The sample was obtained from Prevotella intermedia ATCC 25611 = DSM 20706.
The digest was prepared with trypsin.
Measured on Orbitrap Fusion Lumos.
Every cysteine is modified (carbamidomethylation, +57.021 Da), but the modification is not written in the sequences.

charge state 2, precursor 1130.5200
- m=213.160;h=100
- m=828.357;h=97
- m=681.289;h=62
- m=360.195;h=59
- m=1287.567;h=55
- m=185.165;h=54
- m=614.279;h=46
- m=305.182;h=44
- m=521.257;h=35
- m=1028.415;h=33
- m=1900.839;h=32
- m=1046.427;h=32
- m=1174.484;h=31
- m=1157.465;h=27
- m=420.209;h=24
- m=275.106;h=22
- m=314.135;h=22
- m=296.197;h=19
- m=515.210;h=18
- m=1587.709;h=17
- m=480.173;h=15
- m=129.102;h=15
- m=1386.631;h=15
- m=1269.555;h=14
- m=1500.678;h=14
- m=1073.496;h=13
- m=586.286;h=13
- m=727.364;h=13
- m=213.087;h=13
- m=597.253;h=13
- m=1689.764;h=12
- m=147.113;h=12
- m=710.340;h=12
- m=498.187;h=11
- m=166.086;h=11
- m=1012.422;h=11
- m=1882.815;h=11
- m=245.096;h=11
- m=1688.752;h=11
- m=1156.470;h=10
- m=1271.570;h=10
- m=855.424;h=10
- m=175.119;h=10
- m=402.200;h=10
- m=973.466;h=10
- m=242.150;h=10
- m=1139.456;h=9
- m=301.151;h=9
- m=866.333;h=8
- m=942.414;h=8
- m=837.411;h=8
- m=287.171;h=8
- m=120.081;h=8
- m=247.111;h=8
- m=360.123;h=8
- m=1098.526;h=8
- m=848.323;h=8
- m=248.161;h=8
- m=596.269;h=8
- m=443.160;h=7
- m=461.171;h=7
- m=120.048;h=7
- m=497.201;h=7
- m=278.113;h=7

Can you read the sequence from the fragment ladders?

The precursor ion (m/z 1130.5200, charge 2+) has a neutral mass of 2259.025 Da.

The y-ion series, read from the C-terminus, with a start of 19.018 (water plus a proton):
y1 147.113: +128.095 = K
y2 248.161: +101.048 = T
y3 305.182: +57.021 = G
y4 420.209: +115.027 = D
y5 521.257: +101.048 = T
y6 681.289: +160.032 = C(+57.02)
y7 828.357: +147.068 = F
y(n) 1046.427: +218.070 = a gap consistent with A + M(+15.99), or M + S
y(n) 1174.484: +128.057 = Q
y(n) 1287.567: +113.083 = L/I
y(n) 1386.631: +99.064 = V
y(n) 1500.678: +114.047 = N
y(n) 1587.709: +87.031 = S
y(n) 1688.752: +101.043 = T
y(n) 1900.839: +212.087 = a gap consistent with D + P
MH+ - last y ion: 359.19 = a gap, not read here

Starting from a proton (1.007), the b series reads from the N-terminus:
b2 213.160: +212.153 = a gap consistent with L/I + V
b3 360.195: +147.035 = M(+15.99)
b(n) 973.466: +613.271 = a gap, not read here

The steps fix [212.153 Da]M(ox)[212.087 Da]TSNVLQ[218.070 Da]FCTDGTK, where a mass stands for residues that they leave open. Each L may be isoleucine.

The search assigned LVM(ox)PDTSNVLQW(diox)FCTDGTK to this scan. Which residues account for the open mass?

The gap of 212.153 is LV, calculated 212.152.
The gap of 212.087 is PD, calculated 212.080.
The gap of 218.070 is W(diox), calculated 218.069.
Total: 2259.019 Da calculated, 2259.025 Da from the precursor.

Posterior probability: 90%
Peak annotations: 120.081 is Imm-F, 129.102 is y1-H2O, 147.113 is y1, 185.165 is a2, 213.087 is int. PD, 213.160 is b2, 242.150 is int. LQ, 245.096 is int. M(ox)P, 247.111 is int. VM(ox), 248.161 is y2, 287.171 is y3-H2O, 296.197 is b3-CH4SO, 301.151 is int. SNV, 305.182 is y3, 314.135 is int. PDT, 360.123 is int. M(ox)PD, 360.195 is b3, 402.200 is y4-H2O, 420.209 is y4, 461.171 is int. M(ox)PDT, 515.210 is int. PDTSN, 521.257 is y5, 614.279 is int. PDTSNV, 681.289 is y6, 828.357 is y7, 942.414 is y16-NH3 2+, 973.466 is b9, 1028.415 is y8-H2O, 1046.427 is y8, 1156.470 is y9-H2O, 1157.465 is y9-NH3, 1174.484 is y9, 1269.555 is y10-H2O, 1287.567 is y10, 1386.631 is y11, 1500.678 is y12, 1587.709 is y13, 1688.752 is y14, 1689.764 is y14 iso1, 1882.815 is y16-H2O, 1900.839 is y16